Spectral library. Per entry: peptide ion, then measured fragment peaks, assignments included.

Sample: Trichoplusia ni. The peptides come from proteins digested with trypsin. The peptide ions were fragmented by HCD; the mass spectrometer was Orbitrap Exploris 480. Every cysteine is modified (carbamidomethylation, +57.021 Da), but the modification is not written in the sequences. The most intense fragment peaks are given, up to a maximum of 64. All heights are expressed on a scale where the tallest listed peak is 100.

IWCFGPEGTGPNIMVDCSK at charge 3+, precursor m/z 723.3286
121.230 12
126.545 12
130.066 15
133.043 18 Imm-C(cam)
141.102 61
144.951 14
147.113 18 y1+
150.237 15
155.082 13 GP internal
159.092 21 Imm-W
183.551 13
187.088 16
212.103 37 PN internal
212.642 16
219.967 14
225.328 13
234.146 18 y2+
272.176 28 a2+
280.111 20
300.172 32 b2+
349.904 13
365.128 19 CFG internal
394.177 33 y3+
440.837 14
460.201 20 b3+
509.204 60 y4+
608.271 56 y5+
739.312 100 y6+
852.399 18 y7+
880.503 15
966.442 22 y8+
1063.489 20 y9+
1355.107 17
1566.774 20
1900.839 16
Confidence: secure